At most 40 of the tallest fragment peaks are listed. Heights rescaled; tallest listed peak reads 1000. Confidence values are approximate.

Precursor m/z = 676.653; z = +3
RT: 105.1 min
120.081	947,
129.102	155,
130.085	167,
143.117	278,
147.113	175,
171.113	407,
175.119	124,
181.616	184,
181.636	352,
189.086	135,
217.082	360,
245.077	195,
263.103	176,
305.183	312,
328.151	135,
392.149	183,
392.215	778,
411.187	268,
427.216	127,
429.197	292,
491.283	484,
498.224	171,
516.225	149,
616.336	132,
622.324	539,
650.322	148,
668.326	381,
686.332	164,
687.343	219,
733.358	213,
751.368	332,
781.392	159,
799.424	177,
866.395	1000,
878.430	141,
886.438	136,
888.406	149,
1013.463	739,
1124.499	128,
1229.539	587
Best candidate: VASPTETISEFDEMVSGTK
Estimated probability: 0.99
Calculated monoisotopic mass: 2026.9405 Da
Matched intensity: 79%
Backbone bonds with an ion: 11 of 18
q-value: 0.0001
Specificity: one end was not made by the enzyme
Labelled peaks:
120.081	947 immonium F,
129.102	155 y1-H2O,
130.085	167 y1-NH3,
143.117	278 a2,
147.113	175 y1,
171.113	407 b2,
175.119	124 unknown,
181.616	184 unknown,
181.636	352 unknown,
189.086	135 internal-SE-CO,
217.082	360 internal-SE,
245.077	195 internal-DE,
263.103	176 internal-FD,
305.183	312 y3,
328.151	135 internal-PTE,
392.149	183 internal-EFD,
392.215	778 y4,
411.187	268 unknown,
427.216	127 unknown,
429.197	292 internal-PTET,
491.283	484 y5,
498.224	171 unknown,
516.225	149 unknown,
616.336	132 unknown,
622.324	539 y6,
650.322	148 unknown,
668.326	381 b7-H2O,
686.332	164 b7,
687.343	219 unknown,
733.358	213 y7-H2O,
751.368	332 y7,
781.392	159 unknown,
799.424	177 b8,
866.395	1000 y8,
878.430	141 unknown,
886.438	136 unknown,
888.406	149 unknown,
1013.463	739 y9,
1124.499	128 y10-H2O,
1229.539	587 y11

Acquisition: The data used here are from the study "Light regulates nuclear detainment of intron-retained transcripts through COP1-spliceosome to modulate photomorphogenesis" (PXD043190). Sampled organism(s): Arabidopsis thaliana. Experimental condition: genotype: DCS3 overexpression (HA tag); treatment: immunoprecipitation bait DCS3 (HA tag). The sample was digested using trypsin. Fragment spectra were generated by HCD and measured on Orbitrap Fusion.